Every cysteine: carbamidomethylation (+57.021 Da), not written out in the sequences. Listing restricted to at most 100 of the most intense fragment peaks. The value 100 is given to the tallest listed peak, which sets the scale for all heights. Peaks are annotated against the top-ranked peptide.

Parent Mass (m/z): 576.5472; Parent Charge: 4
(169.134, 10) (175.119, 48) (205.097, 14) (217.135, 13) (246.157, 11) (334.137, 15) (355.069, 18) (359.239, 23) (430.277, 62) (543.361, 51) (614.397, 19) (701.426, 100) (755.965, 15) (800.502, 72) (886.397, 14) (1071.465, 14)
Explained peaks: {"y1": 175.119, "y2": 246.157, "y3": 359.239, "y4": 430.277, "y5": 543.361, "y6": 614.397, "y7": 701.426, "y8": 800.502, "b9": 886.397, "b12": 1071.465, "int. GF": 205.097}
ID: SMTGHMLGAAGGFEGVVSALALAR
Chance of being right: 0.90
Mass error: +1.5 ppm
Intensity explained: 86%
Backbone bonds with an ion: 10 of 23
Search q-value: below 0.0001
Taxon: Myxococcus xanthus
Order not shown by the fragments: S1-A9, A10-G12, F13-V16

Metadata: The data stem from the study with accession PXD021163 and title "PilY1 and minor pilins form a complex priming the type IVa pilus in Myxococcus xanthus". The analysed material came from Myxococcus xanthus DK 1622. Cells lysed in 2% SLS at 95 °C, reduced (TCEP), alkylated (iodoacetamide), acetone precipitated, trypsin digested, C18 desalted; nanoLC C18 120 min gradient on Q Exactive Plus, data-dependent MS/MS, label-free quantification (iBAQ). The proteins were cleaved with trypsin.